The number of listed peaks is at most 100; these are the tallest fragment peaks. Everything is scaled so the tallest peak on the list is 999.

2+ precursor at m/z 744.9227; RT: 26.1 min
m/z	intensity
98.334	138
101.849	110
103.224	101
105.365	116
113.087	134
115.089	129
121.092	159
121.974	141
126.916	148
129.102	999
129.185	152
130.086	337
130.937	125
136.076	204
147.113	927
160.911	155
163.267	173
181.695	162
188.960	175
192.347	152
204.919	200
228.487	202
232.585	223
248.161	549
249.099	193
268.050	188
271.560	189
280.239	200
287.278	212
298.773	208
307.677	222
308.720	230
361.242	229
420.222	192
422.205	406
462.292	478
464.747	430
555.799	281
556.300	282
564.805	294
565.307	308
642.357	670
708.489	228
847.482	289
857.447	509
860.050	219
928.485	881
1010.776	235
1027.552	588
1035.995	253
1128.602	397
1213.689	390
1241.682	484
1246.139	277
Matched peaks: 129.10 [y1-H2O], 130.09 [y1-NH3], 147.11 [y1], 248.16 [y2], 361.24 [y3], 420.22 [b8-H2O++], 462.29 [y4], 464.75 [b9++], 555.80 [b11-H2O++], 556.30 [b11-H2O++ M+1], 564.81 [b11++], 565.31 [b11++ M+1], 642.36 [b6], 847.48 [y8], 857.45 [b8], 928.49 [b9], 1027.55 [b10], 1128.60 [b11], 1213.69 [a12], 1241.68 [b12]
Putative peptide: VRVTADSQAVTLTK 99%
Mods: none | Chemical formula: C63H113N19O22 | Calculated mass: 1487.8308 Da | Cleavages seen: 7 of 13 | Precursor neutral mass: 1487.831 Da

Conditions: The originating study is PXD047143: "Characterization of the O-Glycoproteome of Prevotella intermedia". The biological source of the sample is Prevotella intermedia ATCC 25611 = DSM 20706. Recorded for this sample: strain: ATCC 25611. Enzyme: trypsin. Instrument used: Orbitrap Fusion Lumos.